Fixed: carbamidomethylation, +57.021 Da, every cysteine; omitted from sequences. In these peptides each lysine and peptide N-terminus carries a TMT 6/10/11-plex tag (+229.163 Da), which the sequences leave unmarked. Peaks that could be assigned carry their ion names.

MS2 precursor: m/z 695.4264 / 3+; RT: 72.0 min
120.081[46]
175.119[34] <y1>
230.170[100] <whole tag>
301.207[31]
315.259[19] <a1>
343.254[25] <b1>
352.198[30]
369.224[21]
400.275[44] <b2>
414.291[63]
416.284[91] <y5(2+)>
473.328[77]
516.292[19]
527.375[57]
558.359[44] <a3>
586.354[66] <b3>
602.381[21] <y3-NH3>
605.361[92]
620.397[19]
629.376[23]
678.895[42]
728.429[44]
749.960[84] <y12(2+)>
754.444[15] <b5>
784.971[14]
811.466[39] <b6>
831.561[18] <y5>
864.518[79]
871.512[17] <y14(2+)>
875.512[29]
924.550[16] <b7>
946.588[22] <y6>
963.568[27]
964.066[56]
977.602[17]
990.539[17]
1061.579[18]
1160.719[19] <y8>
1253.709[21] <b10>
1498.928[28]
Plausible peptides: {"LGWPAGITLDLVSKR": "high"}
PTMs: only the fixed ones; Molecular formula: C91[13C]8H164N22[15N]2O24; Theoretical neutral mass: 2083.2559 Da; Mass error: +0.7 ppm; Matched intensity: 45%; Bond coverage: 9 of 14; Species: Mus musculus; Measured neutral mass: 2083.257 Da; Order not fixed by the main ion series: P4-A5, T8-L9, L11-K14
Probably mixed in: SLRPGVAIADFVIFPPR [z=3] - y3 369.224, y4 516.292, y5 629.376, y7 875.512, y8 990.539, y9 1061.579

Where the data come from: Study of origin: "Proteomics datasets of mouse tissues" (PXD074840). Sample origin: Mus musculus. The sample: strain: C57BL/6N; sex: male and female mixed in TMT set. Protease: trypsin. Instrument used: Orbitrap Exploris 240. Fragmentation used: HCD.